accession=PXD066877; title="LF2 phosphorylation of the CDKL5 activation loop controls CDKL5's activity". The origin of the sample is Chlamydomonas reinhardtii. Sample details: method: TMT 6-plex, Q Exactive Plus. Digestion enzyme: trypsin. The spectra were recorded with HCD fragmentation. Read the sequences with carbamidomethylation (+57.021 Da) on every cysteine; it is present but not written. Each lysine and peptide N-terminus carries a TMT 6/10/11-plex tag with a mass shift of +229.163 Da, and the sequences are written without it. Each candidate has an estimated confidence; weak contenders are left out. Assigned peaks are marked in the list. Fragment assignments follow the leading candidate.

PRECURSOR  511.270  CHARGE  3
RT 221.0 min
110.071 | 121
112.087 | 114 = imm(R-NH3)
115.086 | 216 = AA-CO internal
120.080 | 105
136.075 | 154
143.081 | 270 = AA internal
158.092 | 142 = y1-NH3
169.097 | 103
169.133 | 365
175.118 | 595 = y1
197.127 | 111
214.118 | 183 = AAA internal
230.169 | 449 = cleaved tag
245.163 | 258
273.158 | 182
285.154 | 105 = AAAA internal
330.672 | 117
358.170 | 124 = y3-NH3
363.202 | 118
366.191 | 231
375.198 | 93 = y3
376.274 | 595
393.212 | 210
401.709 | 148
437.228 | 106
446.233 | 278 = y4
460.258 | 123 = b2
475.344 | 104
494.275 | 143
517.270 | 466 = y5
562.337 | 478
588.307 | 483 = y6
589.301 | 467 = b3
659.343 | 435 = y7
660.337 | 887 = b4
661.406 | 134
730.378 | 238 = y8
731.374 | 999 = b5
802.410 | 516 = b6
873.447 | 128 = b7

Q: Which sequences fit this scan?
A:
1. TEEAAAAAAAAAER: confident

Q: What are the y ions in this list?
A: y1, y3, y4, y5, y6, y7 and y8.

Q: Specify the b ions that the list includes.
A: b2, b3, b4, b5, b6 and b7.

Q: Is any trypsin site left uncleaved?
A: None present.

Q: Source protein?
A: EF-hand domain-containing protein (CHLRE_07g314800v5, A0A2K3DIL5), residues 956 to 969.